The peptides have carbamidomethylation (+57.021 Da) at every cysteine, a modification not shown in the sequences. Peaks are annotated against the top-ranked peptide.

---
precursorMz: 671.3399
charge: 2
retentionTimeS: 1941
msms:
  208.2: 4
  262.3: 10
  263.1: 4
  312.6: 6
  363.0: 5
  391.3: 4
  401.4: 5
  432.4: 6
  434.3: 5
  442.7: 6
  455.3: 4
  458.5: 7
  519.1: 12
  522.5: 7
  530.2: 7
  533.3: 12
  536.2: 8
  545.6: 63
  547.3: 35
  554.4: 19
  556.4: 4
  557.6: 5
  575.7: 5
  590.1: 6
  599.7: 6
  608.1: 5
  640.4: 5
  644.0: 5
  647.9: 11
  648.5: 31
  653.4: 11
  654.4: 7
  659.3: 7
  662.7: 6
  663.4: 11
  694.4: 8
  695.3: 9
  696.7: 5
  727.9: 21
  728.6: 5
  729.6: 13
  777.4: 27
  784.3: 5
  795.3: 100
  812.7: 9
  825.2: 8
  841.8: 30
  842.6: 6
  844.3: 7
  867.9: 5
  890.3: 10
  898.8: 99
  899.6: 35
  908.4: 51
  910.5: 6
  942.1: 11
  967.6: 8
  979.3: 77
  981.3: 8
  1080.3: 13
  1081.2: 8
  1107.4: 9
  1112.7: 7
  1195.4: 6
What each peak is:
* 262.3 = y2 +DK
* 432.4 = y4 +AV
* 533.3 = y5 +T
* 648.5 = y6 +D
* 795.3 = y7 +F
* 908.4 = y8 +L
* 979.3 = y9 +A
* 1107.4 = y10 +Q
* 554.4 = y10²⁺
* 363.0 = b3 +YAQ
* 547.3 = b5 +AL
* 694.4 = b6 +F
* 910.5 = b8 +DT
* 981.3 = b9 +A
* 1080.3 = b10 +V
* 1195.4 = b11 +D
* 777.4 = y7-H2O
* 890.3 = y8-H2O
* 530.2 = b5-NH3
* 519.1 = a5
* 1081.2 = b10+i
Top candidate: YAQALFDTAVDK
Conf.: confident
Other possibilities: -
PTMs: none; Theoretical neutral mass: 1340.6612 Da; Precursor error: +3.0 ppm; Share of listed intensity explained: 48%; Backbone bonds with an ion: 10 of 11; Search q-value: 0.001; From protein: ATP synthase subunit delta (atpH_2, A0A1F2PHD7); Residues: 8-19; Measured neutral mass: 1340.665 Da; Order not fixed by the main ion series: Y1-A2

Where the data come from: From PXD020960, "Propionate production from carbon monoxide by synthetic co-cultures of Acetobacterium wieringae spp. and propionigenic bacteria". The study's record names Acetobacterium wieringae and Anaerotignum neopropionicum DSM 3847. Experimental condition: strain: Acetobacterium wieringae strain JM + Anaerotignum neopropionicum DSM 3847; material: cell pellet; treatment: carbon monoxide with 20 mM acetate; medium: basal medium with 1 mM formate, 0.1 g/L yeast extract, 20 mM acetate, CO/N2/CO2 (50:30:20) headspace; time: day 15; extract: SDS lysate, in-gel trypsin digest; fraction: gel slice 4. The peptides result from digestion with trypsin. MS/MS on LTQ Orbitrap, fragmentation by CID. Expect fragment mass errors of up to 0.5 m/z.